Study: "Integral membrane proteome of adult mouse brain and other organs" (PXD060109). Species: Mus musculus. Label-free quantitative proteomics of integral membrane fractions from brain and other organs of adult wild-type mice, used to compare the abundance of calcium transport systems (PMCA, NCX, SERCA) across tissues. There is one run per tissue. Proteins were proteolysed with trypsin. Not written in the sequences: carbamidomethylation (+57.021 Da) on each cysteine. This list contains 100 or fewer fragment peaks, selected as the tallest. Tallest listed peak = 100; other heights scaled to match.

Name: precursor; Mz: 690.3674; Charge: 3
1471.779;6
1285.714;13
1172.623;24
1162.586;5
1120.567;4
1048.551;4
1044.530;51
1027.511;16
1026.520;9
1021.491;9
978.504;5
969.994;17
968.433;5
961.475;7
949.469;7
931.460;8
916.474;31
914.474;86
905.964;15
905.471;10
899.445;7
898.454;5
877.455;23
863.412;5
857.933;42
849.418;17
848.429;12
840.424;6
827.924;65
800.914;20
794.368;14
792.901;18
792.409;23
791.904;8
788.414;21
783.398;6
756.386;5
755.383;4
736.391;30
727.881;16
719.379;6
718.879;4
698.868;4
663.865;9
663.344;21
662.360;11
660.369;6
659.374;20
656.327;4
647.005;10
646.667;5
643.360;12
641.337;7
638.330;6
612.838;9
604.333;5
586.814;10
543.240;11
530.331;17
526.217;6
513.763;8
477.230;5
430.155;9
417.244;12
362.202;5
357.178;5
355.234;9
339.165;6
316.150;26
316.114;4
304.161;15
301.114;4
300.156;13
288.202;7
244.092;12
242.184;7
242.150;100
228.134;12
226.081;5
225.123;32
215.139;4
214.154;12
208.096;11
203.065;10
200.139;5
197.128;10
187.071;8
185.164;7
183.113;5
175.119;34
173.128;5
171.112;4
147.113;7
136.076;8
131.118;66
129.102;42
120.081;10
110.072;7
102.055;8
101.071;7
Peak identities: 242.150 -> b2 | 914.474 -> y15++ | 1044.530 -> y8 | 857.933 -> y14++ | 175.119 -> y1 | 225.123 -> b2-NH3 | 916.474 -> y7 | 736.391 -> y12++ | 1172.623 -> y9 | 788.414 -> y6 | 800.914 -> y13++ | 659.374 -> y5 | 530.331 -> y4 | 969.994 -> y16-NH3++ | 849.418 -> y14-NH3++ | 1027.511 -> y8-NH3 | 727.881 -> y12-NH3++ | 905.964 -> y15-NH3++ | 304.161 -> y2 | 300.156 -> int(GEL) | 1285.714 -> y10 | 643.360 -> y10++ | 417.244 -> y3 | 214.154 -> a2 | 244.092 -> int(NE) | 228.134 -> int(LN) | 905.471 -> y15-H2O++ | 586.814 -> y9++ | 1026.520 -> y8-H2O | 430.155 -> int(NEGE) | 355.234 -> b3 | 791.904 -> y13-H2O++ | 102.055 -> immonium E | 187.071 -> int(EG) | 513.763 -> y8-H2O++ | 641.337 -> b11++ | 101.071 -> immonium Q | 899.445 -> y7-NH3 | 339.165 -> int(LNE-H2O) | 1471.779 -> y12 | 200.139 -> int(LN-CO) | 357.178 -> int(LNE) | 978.504 -> y16++ | 898.454 -> y7-H2O | 226.081 -> int(NE-H2O) | 698.868 -> y11-H2O++ | 301.114 -> int(NEG) | 316.114 -> int(EGE)
Putative peptide: LQLNEGELKQQEELIER - 99%
Monoisotopic mass: 2068.0800 Da; Bonds covered: 15 of 16; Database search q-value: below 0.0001; Protein match: Polypeptide N-acetylgalactosaminyltransferase 4 (Galnt4, O08832); Organism: Mus musculus; Observed mass: 2068.080 Da; Order not fixed by the main ion series: G6-E7